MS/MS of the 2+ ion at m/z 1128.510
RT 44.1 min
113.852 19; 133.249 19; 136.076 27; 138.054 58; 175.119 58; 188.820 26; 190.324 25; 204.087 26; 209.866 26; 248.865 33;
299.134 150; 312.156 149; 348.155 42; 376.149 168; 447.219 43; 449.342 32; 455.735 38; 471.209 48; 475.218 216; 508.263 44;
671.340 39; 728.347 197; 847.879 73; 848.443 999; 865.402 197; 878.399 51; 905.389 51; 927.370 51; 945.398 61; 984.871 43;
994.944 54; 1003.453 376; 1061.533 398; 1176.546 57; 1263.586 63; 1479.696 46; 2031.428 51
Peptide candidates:
* SYPVDSQTDSDPVHGYWFR [confident]
Modified residues: none
Molecular formula: C102H138N26O33
Monoisotopic mass: 2254.9920 Da
Explained intensity: 53%
Protein: Sialic acid-binding Ig-like lectin 7 (SIGLEC7, Q9Y286)
Position in protein: 49-67
Neutral mass: 2255.005 Da
Peak assignments: 136.076 imm. Y | 175.119 y1 | 312.156 internal-PVD | 348.155 b3 | 447.219 b4 | 475.218 internal-YPVD | 508.263 y3 | 671.340 y4 | 728.347 y5 | 847.879 y14^2 | 865.402 y6 | 878.399 b8 | 905.389 y15^2 | 994.944 y17-17^2 | 1003.453 y17^2 | 1061.533 y8 | 1176.546 y9 | 1263.586 y10

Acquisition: The sample originates from Homo sapiens. Fragmentation: HCD.